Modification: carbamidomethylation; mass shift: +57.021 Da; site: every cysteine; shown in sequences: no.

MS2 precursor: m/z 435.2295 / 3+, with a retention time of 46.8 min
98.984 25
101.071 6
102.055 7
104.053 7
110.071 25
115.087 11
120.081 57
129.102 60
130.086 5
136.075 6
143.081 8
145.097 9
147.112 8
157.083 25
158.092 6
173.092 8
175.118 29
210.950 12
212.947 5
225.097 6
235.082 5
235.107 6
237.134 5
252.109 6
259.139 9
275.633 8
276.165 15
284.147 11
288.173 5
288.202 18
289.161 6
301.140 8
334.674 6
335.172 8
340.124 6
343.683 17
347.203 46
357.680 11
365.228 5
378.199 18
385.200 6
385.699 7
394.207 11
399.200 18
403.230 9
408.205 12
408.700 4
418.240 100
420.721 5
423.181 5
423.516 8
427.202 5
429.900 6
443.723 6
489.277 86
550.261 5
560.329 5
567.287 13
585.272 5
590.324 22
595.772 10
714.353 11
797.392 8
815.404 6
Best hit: KVHSDFTAAATR (0.99)
Modifications: none
Elemental formula: C56H90N18O18
Theoretical neutral mass: 1302.6680 Da
Error: -1.1 ppm
Matched intensity: 61%
Cleavages seen: 8 of 11
Measured neutral mass: 1302.667 Da
Termini: one end was not made by the enzyme
Order taken from the database: K1-H3, S4-D5
Fragment matches:
* 175.12 = y1+ +R
* 276.17 = y2+ +T
* 347.20 = y3+ +A
* 418.24 = y4+ +A
* 489.28 = y5+ +A
* 590.32 = y6+ +T
* 365.23 = b3+ +KVH
* 567.29 = b5+ +SD
* 284.15 = b5++
* 714.35 = b6+ +F
* 357.68 = b6++
* 815.40 = b7+ +T
* 408.21 = b7++
* 443.72 = b8++ +A
* 158.09 = y1-NH3+
* 259.14 = y2-NH3+
* 550.26 = b5-NH3+
* 275.63 = b5-NH3++
* 797.39 = b7-H2O+
* 399.20 = b7-H2O++
* 115.09 = int. AA-CO
* 143.08 = int. AA
* 145.10 = int. TA-CO
* 173.09 = int. TA
* 225.10 = int. HS
* 237.13 = int. VH
* 340.12 = int. HSD
* 110.07 = imm(H)
* 120.08 = imm(F)

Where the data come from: The study covers Homo sapiens and Mus musculus. Cleavage enzyme: trypsin. MS/MS acquired on Q Exactive.